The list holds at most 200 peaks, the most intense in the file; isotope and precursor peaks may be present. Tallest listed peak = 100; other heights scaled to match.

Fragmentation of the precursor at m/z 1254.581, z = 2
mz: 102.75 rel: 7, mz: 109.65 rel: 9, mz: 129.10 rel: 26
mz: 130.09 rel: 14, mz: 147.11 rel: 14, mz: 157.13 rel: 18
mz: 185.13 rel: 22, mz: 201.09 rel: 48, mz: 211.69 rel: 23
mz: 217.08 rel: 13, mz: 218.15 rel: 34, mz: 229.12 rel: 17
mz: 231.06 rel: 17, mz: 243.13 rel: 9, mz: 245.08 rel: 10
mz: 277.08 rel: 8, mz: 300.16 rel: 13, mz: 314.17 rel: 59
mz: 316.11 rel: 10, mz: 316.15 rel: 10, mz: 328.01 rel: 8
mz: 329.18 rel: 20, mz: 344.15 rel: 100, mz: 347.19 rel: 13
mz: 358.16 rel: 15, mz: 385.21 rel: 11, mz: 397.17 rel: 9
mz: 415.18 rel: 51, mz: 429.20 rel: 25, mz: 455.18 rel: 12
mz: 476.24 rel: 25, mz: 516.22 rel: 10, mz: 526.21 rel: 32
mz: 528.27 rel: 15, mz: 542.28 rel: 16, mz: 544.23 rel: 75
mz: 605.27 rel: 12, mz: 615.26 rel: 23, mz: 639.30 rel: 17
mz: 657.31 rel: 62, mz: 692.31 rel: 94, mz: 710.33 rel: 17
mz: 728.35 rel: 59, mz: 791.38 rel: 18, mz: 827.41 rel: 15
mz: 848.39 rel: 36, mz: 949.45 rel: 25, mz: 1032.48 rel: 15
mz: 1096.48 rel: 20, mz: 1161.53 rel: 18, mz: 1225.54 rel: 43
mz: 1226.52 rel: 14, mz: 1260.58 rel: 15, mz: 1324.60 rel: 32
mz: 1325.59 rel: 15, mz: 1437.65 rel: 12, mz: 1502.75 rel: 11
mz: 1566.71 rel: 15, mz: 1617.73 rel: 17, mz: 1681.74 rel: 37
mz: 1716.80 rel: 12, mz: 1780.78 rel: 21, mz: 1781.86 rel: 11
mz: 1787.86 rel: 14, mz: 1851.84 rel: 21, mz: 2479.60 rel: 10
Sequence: DDLAELAVDELVEM[Oxidation]TGVSEEEAK
How sure: high, 99%
PTMs: oxidation on M14; Theoretical neutral mass: 2507.1473 Da; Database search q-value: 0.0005; Protein match: Transcription termination/antitermination protein NusA (nusA, Q0K9B8); Species: Cupriavidus necator
Explained peaks: 129.10 = y1-H2O, 130.09 = y1-NH3, 147.11 = y1, 157.13 = int LA-CO, 185.13 = int LA, 201.09 = int AE, 217.08 = int SE, 218.15 = y2, 229.12 = int DL, 231.06 = b2, 243.13 = int EL, 245.08 = int DE, 300.16 = int DLA, 314.17 = int LAE, 316.15 = a3, 329.18 = y3-H2O, 344.15 = b3, 347.19 = y3, 358.16 = int DEL, 385.21 = int AELA, 397.17 = b4-H2O, 415.18 = b4, 429.20 = int DLAE, 476.24 = y4, 526.21 = b5-H2O, 544.23 = b5, 605.27 = y5, 639.30 = b6-H2O, 657.31 = b6, 692.31 = y6, 710.33 = b7-H2O, 728.35 = b7, 791.38 = y7, 827.41 = b8, 848.39 = y8, 949.45 = y9, 1032.48 = y10-CH4SO, 1096.48 = y10, 1161.53 = y11-CH4SO, 1324.60 = y12, 1566.71 = y14, 1681.74 = y15, 1787.86 = y17-CH4SO, 1851.84 = y17

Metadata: This one is from Cupriavidus necator H16. Conditions of this sample: strain: Re2058/pCB113 (derived from H16); material: promoter pull-down eluate from crude protein extract; medium: mineral salts medium with canola oil and urea; treatment: promoter DNA pull-down. Digestion: trypsin. Instrument: Q Exactive HF. Processing: isotope clusters collapsed and converted to charge 1; other peaks left as measured.